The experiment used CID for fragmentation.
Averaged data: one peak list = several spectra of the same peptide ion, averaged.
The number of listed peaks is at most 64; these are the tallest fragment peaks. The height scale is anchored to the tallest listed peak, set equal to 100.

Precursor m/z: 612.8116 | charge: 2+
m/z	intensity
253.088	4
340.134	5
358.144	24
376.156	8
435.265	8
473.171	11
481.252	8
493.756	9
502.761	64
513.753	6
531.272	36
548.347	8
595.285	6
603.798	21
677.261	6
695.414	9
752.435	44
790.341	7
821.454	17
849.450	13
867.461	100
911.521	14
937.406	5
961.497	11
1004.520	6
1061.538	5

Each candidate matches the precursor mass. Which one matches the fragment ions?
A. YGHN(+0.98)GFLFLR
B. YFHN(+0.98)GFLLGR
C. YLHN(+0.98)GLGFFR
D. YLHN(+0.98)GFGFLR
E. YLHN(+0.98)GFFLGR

Choice A, YGHN(+0.98)GFLFLR. How many b and y ions match? 14 for A, 2 for B, 2 for C, 5 for D and 2 for E.

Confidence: very strong
Fragment ions: HN(+0.98) internal (253.09), b3-H2O+ (340.13), b3+ (358.14), y3+ (435.27), b4+ (473.17), y8++ (502.76), y9++ (531.27), y4+ (548.35), parent-H2O++ (603.80), b6+ (677.26), y5+ (695.41), y6+ (752.44), b7+ (790.34), y7+ (867.46), b8+ (937.41), y8+ (1004.52), y9+ (1061.54)